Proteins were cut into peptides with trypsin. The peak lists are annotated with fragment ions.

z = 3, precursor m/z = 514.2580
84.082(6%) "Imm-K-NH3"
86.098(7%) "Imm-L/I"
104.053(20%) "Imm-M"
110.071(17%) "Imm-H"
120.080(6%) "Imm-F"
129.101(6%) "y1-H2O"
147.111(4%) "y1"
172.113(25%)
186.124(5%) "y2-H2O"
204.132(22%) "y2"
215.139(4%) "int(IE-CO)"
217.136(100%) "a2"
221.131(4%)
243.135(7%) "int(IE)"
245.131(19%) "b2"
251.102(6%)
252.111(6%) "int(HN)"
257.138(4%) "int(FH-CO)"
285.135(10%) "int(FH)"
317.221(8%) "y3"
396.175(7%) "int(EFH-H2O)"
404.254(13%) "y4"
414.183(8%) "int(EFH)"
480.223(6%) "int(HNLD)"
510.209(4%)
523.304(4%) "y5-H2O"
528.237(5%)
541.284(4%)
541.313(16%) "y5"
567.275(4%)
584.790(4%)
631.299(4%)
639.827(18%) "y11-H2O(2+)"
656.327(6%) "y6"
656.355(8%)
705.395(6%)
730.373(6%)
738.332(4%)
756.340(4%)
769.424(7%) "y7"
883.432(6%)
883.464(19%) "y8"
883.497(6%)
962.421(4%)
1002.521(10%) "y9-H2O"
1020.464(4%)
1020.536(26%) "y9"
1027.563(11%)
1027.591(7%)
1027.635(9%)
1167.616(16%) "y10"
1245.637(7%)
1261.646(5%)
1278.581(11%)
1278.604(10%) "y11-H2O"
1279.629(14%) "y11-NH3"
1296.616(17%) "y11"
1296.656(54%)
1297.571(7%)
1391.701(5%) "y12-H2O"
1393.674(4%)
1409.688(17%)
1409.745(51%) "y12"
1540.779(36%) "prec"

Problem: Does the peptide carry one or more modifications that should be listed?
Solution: The answer is no.

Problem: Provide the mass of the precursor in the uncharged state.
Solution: It comes to 1539.752 Da, via (m/z − 1.00728) × 3.

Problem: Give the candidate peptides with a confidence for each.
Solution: MIEFHNLDHSLGK (prob. 99%)

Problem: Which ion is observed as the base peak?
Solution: m/z 217.136 is identified as a2, representing the first 2 residues (MI), charge 1+, minus CO.

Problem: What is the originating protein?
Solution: Cathepsin L-like precursor (LOC113939961, Q6PAF7), residues 58 to 70.

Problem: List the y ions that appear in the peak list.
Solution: y1, y2, y3, y4, y5, y6, y7, y8, y9, y10, y11 and y12.